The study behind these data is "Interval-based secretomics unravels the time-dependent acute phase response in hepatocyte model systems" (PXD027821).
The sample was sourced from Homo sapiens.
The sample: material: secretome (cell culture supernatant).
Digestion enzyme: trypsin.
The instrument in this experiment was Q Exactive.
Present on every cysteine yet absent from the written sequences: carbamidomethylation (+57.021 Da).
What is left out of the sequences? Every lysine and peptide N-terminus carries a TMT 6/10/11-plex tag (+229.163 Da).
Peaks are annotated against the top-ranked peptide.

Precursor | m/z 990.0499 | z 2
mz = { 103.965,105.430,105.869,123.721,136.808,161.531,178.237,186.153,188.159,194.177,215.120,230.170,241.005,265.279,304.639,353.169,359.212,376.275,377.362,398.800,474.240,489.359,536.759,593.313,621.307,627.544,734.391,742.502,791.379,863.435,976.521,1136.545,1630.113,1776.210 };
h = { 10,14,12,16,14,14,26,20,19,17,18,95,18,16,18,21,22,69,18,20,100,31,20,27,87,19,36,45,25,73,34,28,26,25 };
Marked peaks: 376.275 = y1+, 489.359 = y2+, 742.502 = y5+, 359.212 = b1+, 474.240 = b2+, 621.307 = b3+, 734.391 = b4+, 863.435 = b5+, 976.521 = b6+, 1136.545 = b7+, 593.313 = a3+, 230.170 = whole tag
Matches:
* EDFIELCTPGVIK (99%)
PTMs: only the fixed ones | Calculated mass: 1978.0851 Da | Error: +0.1 ppm | Share of listed intensity explained: 62% | Bonds covered: 10 of 12 | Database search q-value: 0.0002 | Species: Homo sapiens | Neutral mass: 1978.085 Da | Order not shown by the fragments: P9-V11